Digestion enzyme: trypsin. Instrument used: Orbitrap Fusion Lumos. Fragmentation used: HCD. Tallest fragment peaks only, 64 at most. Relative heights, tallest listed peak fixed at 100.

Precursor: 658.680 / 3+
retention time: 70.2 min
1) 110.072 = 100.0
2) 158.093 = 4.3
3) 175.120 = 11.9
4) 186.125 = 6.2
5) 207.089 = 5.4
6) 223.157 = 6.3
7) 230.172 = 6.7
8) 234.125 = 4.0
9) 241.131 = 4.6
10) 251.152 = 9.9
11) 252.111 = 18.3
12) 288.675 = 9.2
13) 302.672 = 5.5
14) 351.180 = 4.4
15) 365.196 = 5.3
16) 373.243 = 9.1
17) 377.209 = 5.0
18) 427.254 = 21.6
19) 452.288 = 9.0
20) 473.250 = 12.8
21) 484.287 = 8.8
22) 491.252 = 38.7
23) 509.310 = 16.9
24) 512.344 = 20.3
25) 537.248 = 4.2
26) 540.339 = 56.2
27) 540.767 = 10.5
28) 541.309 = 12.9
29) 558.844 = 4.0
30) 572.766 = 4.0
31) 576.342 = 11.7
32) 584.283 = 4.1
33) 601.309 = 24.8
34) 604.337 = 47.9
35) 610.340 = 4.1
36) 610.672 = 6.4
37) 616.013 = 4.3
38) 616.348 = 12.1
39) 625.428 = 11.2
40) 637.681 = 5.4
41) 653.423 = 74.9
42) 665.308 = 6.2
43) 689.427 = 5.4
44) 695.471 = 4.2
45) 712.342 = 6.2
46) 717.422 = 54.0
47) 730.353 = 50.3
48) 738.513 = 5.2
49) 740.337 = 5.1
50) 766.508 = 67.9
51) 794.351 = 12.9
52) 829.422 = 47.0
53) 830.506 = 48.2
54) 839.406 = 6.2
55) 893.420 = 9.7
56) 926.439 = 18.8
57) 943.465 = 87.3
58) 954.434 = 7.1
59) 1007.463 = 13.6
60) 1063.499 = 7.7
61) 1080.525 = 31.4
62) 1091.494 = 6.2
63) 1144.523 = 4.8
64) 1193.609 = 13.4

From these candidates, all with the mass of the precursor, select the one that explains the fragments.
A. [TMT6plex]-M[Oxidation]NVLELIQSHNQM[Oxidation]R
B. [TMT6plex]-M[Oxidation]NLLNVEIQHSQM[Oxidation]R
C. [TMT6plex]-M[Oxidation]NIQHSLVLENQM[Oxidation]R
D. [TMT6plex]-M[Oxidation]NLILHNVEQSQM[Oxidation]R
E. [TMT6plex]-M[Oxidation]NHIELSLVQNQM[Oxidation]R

Selected: D, [TMT6plex]-M[Oxidation]NLILHNVEQSQM[Oxidation]R. Matched b and y ions: 3 for A, 6 for B, 4 for C, 15 for D and 3 for E.

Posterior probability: 99%
Labelled peaks: 175.120 -> y1 | 537.248 -> y4 | 665.308 -> y5 | 794.351 -> y6 | 893.420 -> y7 | 1007.463 -> y8 | 1144.523 -> y9 | 572.766 -> y9^2 | 377.209 -> b1 | 491.252 -> b2 | 604.337 -> b3 | 717.422 -> b4 | 830.506 -> b5 | 484.287 -> b6^2 | 541.309 -> b7^2 | 158.093 -> y1-17 | 473.250 -> y4-64 | 601.309 -> y5-64 | 730.353 -> y6-64 | 829.422 -> y7-64 | 943.465 -> y8-64 | 1080.525 -> y9-64 | 540.767 -> y9-64^2 | 1193.609 -> y10-64 | 427.254 -> b2-64 | 540.339 -> b3-64 | 653.423 -> b4-64 | 766.508 -> b5-64 | 576.342 -> a3 | 689.427 -> a4 | 351.180 -> int HNV | 365.196 -> int LHN | 110.072 -> Imm-H | 230.172 -> whole tag